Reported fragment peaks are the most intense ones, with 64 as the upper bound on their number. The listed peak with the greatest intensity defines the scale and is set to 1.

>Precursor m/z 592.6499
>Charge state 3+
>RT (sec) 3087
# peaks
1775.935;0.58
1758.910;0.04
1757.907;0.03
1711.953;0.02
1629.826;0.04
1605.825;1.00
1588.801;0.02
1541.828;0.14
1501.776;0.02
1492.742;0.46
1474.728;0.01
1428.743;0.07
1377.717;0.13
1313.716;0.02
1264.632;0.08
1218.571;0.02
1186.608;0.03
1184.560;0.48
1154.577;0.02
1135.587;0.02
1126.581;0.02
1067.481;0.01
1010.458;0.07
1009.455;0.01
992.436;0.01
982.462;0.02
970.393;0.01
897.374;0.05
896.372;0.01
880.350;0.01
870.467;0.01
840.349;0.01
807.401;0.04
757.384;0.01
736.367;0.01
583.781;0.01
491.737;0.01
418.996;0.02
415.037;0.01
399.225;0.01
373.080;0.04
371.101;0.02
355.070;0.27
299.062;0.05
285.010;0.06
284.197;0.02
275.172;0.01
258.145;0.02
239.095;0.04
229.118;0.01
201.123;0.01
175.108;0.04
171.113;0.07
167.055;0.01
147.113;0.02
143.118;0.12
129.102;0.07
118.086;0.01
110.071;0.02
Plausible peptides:
1) AVIDIERTAAM[Oxidation]SNLQK - 0.99
Formula: C74H130N22O26S; Theoretical neutral mass: 1774.9247 Da; Bonds covered: 9 of 15; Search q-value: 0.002; From protein: Fibroblast growth factor receptor substrate 2 (FRS2, Q8WU20); Position in protein: 472-487
Labelled peaks:
mz,ion
129.102,y1-18
143.118,a2
147.113,y1
171.113,b2
201.123,internal-ID-28
229.118,internal-ID
258.145,y2-17
275.172,y2
284.197,b3
399.225,b4
736.367,y6
807.401,y7
1135.587,y10
1264.632,y11
1313.716,y12-64
1377.717,y12
1428.743,y13-64
1474.728,y13-18
1492.742,y13
1501.776,b14
1541.828,y14-64
1588.801,y14-17
1605.825,y14
1629.826,b15
1775.935,prec

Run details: Taxon: Homo sapiens. The sample: run type: fraction series; strain: SK-N-MC expressing HLA-A*02:01; material: cells; health: Ewing sarcoma; treatment: untreated; extract: HLA class I peptides (bb7.2 immunoprecipitation); fraction: 10. Take into account that no protease digestion was applied to these peptides. Measured on Orbitrap Fusion.